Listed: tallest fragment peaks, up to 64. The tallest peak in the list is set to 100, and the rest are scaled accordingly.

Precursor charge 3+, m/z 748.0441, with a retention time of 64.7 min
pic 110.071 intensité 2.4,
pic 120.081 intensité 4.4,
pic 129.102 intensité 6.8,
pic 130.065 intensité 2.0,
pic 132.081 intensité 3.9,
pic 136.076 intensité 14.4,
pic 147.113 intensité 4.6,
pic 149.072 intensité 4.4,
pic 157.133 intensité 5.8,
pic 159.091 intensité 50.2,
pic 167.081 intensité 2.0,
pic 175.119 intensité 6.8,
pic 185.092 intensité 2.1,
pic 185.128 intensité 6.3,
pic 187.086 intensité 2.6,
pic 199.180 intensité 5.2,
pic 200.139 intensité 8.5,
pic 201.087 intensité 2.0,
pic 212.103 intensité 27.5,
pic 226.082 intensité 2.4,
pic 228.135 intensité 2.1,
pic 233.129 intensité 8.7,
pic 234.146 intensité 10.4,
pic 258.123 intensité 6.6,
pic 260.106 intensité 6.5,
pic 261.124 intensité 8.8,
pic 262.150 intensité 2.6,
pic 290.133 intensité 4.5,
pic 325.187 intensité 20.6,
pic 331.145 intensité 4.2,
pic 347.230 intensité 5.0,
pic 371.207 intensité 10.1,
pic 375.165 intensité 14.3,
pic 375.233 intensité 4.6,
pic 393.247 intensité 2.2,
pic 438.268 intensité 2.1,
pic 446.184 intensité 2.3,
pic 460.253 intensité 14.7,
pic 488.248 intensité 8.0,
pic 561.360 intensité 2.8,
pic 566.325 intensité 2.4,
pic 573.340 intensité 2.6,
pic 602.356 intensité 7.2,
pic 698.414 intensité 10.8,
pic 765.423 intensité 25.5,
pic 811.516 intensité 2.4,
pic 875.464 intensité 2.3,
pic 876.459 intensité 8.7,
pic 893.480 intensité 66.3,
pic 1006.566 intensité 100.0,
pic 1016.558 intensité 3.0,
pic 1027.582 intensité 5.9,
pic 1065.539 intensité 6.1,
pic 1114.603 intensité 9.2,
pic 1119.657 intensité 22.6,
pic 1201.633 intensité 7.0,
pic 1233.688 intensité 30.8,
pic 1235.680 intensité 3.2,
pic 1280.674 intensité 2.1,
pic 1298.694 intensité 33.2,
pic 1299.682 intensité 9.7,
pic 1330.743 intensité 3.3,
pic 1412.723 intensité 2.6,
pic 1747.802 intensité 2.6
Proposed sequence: IAWMQAENPSSSEIHTLISK - 99%
Mods: none | Backbone bonds with an ion: 13 of 19 | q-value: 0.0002 | Organism: Apis mellifera | Measured neutral mass: 2241.110 Da | Stretches of unproven order: I1-A2, M4-E7, S12-E13, T16-L17
Ion assignments:
y1 147.113
y2 234.146
y3 347.230
y5 561.360
y6 698.414
y7 811.516
y9 1027.582
y10 1114.603
y11 1201.633
y12 1298.694
y13 1412.723
b2 185.128
b3 371.207
y1-H2O 129.102
y12-H2O 1280.674
a2 157.133
int. MQA 331.145
int. WMQ 446.184
Imm-H 110.071
Imm-W 159.091
Apparently also in the isolation window: YPNIIQYNIISR (2+), giving y1 175.119, b2 261.124, y2 262.150, b3 375.165, y3 375.233, b4 488.248, y6 765.423, y7 893.480, y8 1006.566, y9 1119.657, y10 1233.688, y11 1330.743

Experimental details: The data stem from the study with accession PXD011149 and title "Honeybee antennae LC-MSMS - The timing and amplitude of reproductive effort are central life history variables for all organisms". Sample origin: Apis mellifera. Nurse bee antennae homogenized in liquid nitrogen, urea/thiourea/CHAPS lysis, trypsin digestion, high pH reversed-phase fractionation into 7 fractions; nano-LC-MS/MS on Q Exactive HF with EASY-nLC 1200; label-free quantification in PEAKS. The peptides result from digestion with trypsin.